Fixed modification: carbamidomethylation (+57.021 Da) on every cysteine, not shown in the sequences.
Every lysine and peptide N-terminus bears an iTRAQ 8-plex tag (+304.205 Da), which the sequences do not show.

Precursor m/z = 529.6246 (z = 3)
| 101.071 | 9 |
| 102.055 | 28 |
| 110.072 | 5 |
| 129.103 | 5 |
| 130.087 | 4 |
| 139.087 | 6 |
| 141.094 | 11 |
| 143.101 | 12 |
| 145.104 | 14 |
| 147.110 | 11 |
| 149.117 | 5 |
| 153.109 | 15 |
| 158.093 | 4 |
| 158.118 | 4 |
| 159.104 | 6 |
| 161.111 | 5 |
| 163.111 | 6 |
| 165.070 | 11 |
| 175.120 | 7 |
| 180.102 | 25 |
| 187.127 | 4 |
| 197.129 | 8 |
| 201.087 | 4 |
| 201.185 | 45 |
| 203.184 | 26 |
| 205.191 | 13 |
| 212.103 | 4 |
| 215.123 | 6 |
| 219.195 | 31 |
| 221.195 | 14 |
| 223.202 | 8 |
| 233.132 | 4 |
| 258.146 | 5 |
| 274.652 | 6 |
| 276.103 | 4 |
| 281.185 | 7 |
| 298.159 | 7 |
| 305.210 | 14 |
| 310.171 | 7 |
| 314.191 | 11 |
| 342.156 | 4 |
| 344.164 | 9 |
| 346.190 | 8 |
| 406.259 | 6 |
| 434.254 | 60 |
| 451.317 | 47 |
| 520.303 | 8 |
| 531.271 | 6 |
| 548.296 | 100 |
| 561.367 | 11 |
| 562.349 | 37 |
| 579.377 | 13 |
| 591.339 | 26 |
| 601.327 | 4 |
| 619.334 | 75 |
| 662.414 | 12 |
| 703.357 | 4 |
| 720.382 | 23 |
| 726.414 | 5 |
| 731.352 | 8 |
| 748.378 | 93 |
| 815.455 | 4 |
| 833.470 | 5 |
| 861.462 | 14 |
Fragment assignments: y1 = 451.317; y2 = 579.377; y3 = 726.414; b1 = 434.254; b2 = 548.296; b3 = 619.334; b4 = 748.378; b5 = 861.462; y2-H2O = 561.367; y2-NH3 = 562.349; y3-CH4SO = 662.414; b2-NH3 = 531.271; b3-H2O = 601.327; b4-NH3 = 731.352; a1 = 406.259; a3 = 591.339; a4 = 720.382; a5 = 833.470; internal AE = 201.087; internal M(ox)Q = 276.103; Imm-Q = 101.071; Imm-E = 102.055; whole tag = 305.210
Peptide: ENAELM(ox)QK - 0.99
Molecular formula: C53[13C]14H115N17[15N]2O22S | Mass error: -4.7 ppm | Bonds covered: 7 of 7 | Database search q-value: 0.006 | Measured neutral mass: 1585.852 Da

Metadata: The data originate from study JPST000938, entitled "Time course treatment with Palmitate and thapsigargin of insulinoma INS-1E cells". Derived from Rattus rattus. The enzyme used for digestion was trypsin. The peptide ions were fragmented by HCD; the mass spectrometer was LTQ Orbitrap Velos.